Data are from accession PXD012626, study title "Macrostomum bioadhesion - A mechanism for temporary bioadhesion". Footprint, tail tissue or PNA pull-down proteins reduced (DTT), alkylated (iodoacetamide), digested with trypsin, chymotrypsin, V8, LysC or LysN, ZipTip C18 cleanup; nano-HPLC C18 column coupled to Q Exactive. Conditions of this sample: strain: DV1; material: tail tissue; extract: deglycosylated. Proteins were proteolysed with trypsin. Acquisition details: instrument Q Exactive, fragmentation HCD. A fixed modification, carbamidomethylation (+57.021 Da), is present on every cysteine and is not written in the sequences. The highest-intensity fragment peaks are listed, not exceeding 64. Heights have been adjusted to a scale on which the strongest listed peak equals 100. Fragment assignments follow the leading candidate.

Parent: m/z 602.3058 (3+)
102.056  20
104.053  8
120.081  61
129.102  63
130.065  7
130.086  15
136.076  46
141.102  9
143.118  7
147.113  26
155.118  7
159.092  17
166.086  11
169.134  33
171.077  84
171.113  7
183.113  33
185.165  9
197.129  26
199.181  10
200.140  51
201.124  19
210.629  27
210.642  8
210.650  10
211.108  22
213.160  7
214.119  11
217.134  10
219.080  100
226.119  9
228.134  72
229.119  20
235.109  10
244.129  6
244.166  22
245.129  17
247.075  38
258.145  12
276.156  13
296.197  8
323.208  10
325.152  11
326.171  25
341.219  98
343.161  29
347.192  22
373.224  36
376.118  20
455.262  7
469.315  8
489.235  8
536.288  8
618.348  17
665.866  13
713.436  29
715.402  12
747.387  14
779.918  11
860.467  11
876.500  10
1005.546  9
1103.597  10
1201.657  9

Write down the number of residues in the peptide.
Length: 16 residues.

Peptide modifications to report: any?
None.

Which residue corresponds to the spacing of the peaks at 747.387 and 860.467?
The interval measures 113.080 and matches leucine or isoleucine (L/I), residue mass 113.084.

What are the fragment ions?
y1 +K = 147.11; y2 +E = 276.16; y3 +A = 347.19; y6 +SAI = 618.35; y7 +E = 747.39; y8 +L = 860.47; y10 +DK = 1103.60; y12^2 +NI = 665.87; y13^2 +V = 715.40; y14^2 +E = 779.92; b2 +DM = 247.08; b3 +E = 376.12; y1-H2O = 129.10; y1-NH3 = 130.09; y2-H2O = 258.15; a2 = 219.08; EVN-H2O internal = 325.15; EVN internal = 343.16; immonium E = 102.06; immonium M = 104.05

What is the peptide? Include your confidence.
DMEVNIDKLESAIAEK [almost certain]
Likely co-fragmented peptide: INIDFPVEYPFKPPK, 3+, precursor 602.00. Ions: b2 = 228.13; y2 = 244.17; b3 = 341.22; y4 = 469.32; y6 = 713.44; y7 = 876.50; y8 = 1005.55; y10 = 1201.66